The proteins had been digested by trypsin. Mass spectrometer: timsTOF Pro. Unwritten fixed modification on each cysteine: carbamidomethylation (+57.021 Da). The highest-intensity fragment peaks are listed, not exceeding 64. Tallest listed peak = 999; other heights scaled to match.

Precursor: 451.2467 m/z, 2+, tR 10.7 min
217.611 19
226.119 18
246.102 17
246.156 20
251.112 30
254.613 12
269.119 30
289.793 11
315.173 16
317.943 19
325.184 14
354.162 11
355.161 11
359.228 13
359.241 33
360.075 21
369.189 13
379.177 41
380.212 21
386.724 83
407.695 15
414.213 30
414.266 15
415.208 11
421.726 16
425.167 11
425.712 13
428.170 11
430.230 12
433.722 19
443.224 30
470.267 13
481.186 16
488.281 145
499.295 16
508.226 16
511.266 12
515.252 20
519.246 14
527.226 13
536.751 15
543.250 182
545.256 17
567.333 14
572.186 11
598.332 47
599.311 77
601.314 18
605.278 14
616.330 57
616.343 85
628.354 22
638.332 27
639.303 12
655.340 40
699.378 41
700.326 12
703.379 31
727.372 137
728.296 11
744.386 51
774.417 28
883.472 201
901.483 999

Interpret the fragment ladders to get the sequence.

Precursor neutral mass is 900.479 Da (m/z 451.2467, charge state 2+).

y-ion series, C-terminus onward, starting at 19.018 (water plus a proton):
y2 246.156: +227.138 = a gap that fits A + R, or L/I + N, or Q + V (order open)
y3 359.241: +113.085 = L/I
y4 488.281: +129.040 = E
y5 616.343: +128.062 = Q
Delta (MH+ - last y): 285.14 = a gap that fits E + R, or V + W (order open)

For the b series, read from the N-terminus and start from a proton (1.007):
b? 414.213: +413.206 = a gap of unknown composition
b? 543.250: +129.037 = E
b? 727.372: +184.122 = a gap that fits A + L/I (order open)
Final b -> MH+ less water: 156.10 = R

From b 727.372, y 246.156 and the neutral mass: 71.03 = A

From these steps alone: [gap 285.14]QELAR. Mass does not tell L from I, so L stands for either.

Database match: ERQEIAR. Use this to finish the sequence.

Gap 285.14 -> ER (285.144)
Its calculated mass is 900.478 Da, and the precursor gives 900.479.

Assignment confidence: very strong, 99%
Assignments: y2 (246.156) | b2-NH3 (269.119) | y3 (359.241) | y6²⁺ (386.724) | b3 (414.213) | y4-H2O (470.267) | y4 (488.281) | b4 (543.250) | y5-H2O (598.332) | y5-NH3 (599.311) | y5 (616.343) | b5-H2O (638.332) | b5-NH3 (639.303) | a6 (699.378) | b6 (727.372) | p (901.483)